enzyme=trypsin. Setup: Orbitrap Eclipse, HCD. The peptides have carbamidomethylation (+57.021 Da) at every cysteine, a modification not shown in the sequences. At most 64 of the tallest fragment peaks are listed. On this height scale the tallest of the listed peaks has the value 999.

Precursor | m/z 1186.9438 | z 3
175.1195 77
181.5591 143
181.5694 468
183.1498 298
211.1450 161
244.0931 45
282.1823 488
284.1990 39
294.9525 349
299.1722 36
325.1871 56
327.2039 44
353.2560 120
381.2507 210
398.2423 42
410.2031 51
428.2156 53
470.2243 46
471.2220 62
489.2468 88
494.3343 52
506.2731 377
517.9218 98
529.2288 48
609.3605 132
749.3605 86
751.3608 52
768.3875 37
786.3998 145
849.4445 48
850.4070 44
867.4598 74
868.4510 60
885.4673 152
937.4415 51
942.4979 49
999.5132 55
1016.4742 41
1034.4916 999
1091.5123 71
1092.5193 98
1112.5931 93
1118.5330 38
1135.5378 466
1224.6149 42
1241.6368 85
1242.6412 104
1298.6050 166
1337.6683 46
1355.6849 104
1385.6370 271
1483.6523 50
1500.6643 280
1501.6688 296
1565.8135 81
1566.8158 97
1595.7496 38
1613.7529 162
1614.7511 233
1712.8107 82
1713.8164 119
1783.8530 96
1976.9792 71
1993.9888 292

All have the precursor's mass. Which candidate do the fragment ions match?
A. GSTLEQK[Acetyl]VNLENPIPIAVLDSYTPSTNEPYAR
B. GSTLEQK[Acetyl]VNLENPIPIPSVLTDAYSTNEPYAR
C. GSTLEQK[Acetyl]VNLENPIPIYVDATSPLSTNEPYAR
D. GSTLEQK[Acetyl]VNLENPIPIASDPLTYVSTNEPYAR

GSTLEQK[Acetyl]VNLENPIPIAVLDSYTPSTNEPYAR, candidate A. Matches (b and y ions) = 22 for A, 15 for B, 15 for C and 16 for D.

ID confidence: confident
What each peak is:
* 175.1195 = y1
* 506.2731 = y4
* 749.3605 = y6
* 850.4070 = y7
* 937.4415 = y8
* 1034.4916 = y9
* 1135.5378 = y10
* 1298.6050 = y11
* 1385.6370 = y12
* 1500.6643 = y13
* 1613.7529 = y14
* 1712.8107 = y15
* 1783.8530 = y16
* 1993.9888 = y18
* 1337.6683 = y24(2+)
* 786.3998 = b7
* 885.4673 = b8
* 999.5132 = b9
* 1112.5931 = b10
* 1241.6368 = b11
* 1355.6849 = b12
* 1565.8135 = b14
* 489.2468 = y4-NH3
* 1016.4742 = y9-H2O
* 1595.7496 = y14-H2O
* 1976.9792 = y18-NH3
* 470.2243 = b5-H2O
* 768.3875 = b7-H2O
* 867.4598 = b8-H2O
* 868.4510 = b8-NH3
* 1224.6149 = b11-NH3
* 183.1498 = int. PI-CO
* 211.1450 = int. PI
* 244.0931 = int. EN
* 282.1823 = int. PIA
* 284.1990 = int. IAV
* 299.1722 = int. QK[Acetyl]
* 325.1871 = int. NPI
* 327.2039 = int. VNL
* 381.2507 = int. PIAV
* 398.2423 = int. QK[Acetyl]V
* 410.2031 = int. EQK[Acetyl]-H2O
* 428.2156 = int. EQK[Acetyl]
* 471.2220 = int. NLEN
* 494.3343 = int. PIAVL
* 529.2288 = int. PSTNE
* 609.3605 = int. PIAVLD
* 1242.6412 = b11 iso1
* 1501.6688 = y13 iso1
* 1566.8158 = b14 iso1
* 1614.7511 = y14 iso1
* 1713.8164 = y15 iso1